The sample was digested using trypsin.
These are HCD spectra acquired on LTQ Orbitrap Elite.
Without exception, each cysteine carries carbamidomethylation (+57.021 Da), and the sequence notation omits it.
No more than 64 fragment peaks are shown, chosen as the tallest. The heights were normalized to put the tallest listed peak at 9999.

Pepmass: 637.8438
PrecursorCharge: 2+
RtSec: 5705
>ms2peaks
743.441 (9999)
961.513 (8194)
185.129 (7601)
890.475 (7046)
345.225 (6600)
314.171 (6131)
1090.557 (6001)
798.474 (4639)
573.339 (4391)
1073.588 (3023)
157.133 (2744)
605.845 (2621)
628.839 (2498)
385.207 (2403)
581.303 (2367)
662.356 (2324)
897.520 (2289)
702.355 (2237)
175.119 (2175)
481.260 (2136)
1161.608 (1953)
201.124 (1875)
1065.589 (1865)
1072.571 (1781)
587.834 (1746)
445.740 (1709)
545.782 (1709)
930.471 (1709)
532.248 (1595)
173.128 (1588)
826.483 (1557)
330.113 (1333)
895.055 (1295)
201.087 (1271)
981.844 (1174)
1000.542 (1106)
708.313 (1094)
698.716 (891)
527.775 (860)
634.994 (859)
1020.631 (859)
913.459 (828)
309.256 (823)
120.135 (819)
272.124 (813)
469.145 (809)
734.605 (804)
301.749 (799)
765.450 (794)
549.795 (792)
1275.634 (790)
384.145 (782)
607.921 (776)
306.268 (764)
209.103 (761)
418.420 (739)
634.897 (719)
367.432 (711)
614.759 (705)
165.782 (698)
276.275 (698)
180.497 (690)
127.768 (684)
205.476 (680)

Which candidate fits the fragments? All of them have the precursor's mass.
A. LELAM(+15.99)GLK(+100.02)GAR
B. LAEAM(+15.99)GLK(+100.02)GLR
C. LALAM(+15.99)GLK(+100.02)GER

Chosen: B (LAEAM(+15.99)GLK(+100.02)GLR). Matched b and y ion counts: 3 for A, 18 for B and 6 for C.

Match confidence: 0.99
Annotation: a2 (157.133), y1 (175.119), b2 (185.129), internal-AE (201.087), internal-AEA (272.124), b3 (314.171), y3 (345.225), b4 (385.207), y7++ (445.740), y8++ (481.260), b5 (532.248), y9++ (545.782), y4 (573.339), y10++ (581.303), prec-CH4SO++ (605.845), prec-H2O++ (628.839), b7 (702.355), y6 (743.441), y7-CH4SO (826.483), y7 (890.475), y8-CH4SO (897.520), b8 (930.471), y8 (961.513), y9 (1090.557), y10 (1161.608)